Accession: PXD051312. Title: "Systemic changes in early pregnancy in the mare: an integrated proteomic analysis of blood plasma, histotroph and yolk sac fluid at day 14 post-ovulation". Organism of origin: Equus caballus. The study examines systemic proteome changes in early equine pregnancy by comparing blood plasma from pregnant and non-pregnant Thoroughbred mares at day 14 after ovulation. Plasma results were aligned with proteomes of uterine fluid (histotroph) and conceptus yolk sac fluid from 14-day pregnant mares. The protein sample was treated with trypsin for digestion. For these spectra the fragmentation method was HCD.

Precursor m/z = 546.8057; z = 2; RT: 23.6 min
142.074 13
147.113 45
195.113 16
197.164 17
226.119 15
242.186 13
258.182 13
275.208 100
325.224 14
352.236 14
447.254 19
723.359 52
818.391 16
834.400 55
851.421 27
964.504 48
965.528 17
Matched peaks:
147.113  y1+
275.208  y2+
447.254  y4+
723.359  y6+
851.421  y7+
964.504  y8+
242.186  b2+
818.391  b7+
258.182  y2-NH3+
834.400  y7-NH3+
352.236  b3-H2O+
Plausible peptides:
1) KIQFEGDKK (99%)
Modified residues: none | Chemical formula: C49H81N13O15 | Precursor mass error: -0.6 ppm | Share of listed intensity explained: 81% | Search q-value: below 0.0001 | Order not fixed by the main ion series: F4-E5, G6-D7